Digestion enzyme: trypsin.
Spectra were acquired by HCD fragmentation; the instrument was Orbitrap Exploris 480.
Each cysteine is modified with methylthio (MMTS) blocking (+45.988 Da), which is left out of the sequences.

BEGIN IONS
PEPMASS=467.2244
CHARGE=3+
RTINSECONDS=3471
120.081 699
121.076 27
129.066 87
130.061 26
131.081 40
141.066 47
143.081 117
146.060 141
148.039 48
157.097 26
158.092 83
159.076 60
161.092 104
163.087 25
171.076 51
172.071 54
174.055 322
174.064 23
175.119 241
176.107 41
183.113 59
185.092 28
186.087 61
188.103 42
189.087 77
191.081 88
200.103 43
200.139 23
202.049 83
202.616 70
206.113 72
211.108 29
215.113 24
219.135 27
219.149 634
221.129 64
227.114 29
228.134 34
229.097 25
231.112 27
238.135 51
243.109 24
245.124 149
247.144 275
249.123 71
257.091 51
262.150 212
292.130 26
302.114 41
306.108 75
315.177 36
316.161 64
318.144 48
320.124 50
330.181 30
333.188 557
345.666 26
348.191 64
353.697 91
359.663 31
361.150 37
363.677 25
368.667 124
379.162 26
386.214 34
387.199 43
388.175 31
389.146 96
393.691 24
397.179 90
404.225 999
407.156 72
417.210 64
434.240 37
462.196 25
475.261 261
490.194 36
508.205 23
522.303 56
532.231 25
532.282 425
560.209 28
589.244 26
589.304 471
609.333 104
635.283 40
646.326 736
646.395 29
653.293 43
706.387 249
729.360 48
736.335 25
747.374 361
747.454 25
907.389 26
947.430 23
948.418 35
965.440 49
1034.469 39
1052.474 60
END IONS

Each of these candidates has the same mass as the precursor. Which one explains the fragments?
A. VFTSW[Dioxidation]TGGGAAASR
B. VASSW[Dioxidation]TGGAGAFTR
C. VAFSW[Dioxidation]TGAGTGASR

A

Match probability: 90%
Matched peaks:
mz,ion
120.081,imm F
129.066,internal GA
131.081,internal TG-CO
141.066,internal TG-H2O
143.081,internal AA
158.092,y1-NH3
159.076,internal TG
161.092,internal TS-CO
171.076,internal TS-H2O
172.071,internal GGG
175.119,y1
186.087,internal GGA
189.087,internal TS
200.103,internal GAA
202.616,y4²⁺
219.149,a2
221.129,internal FT-CO
231.112,internal FT-H2O
238.135,y5²⁺
243.109,internal GGGA
245.124,y2-NH3
247.144,b2
249.123,internal FT
262.150,y2
292.130,internal W[Dioxidation]T-CO
302.114,internal W[Dioxidation]T-H2O
306.108,internal SW[Dioxidation]
315.177,y3-H2O
316.161,y3-NH3
320.124,internal W[Dioxidation]T
330.181,b3-H2O
333.188,y3
348.191,b3
386.214,y4-H2O
387.199,y4-NH3
389.146,internal TSW[Dioxidation]-H2O
404.225,y4
407.156,internal TSW[Dioxidation]
417.210,b4-H2O
475.261,y5
508.205,internal TSW[Dioxidation]T
532.282,y6
589.304,y7
635.283,b5-H2O
646.326,y8
653.293,b5
729.360,y9-H2O
736.335,b6-H2O
747.374,y9
907.389,b9-H2O
947.430,y10-H2O
948.418,y10-NH3
965.440,y10
1034.469,y11-H2O
1052.474,y11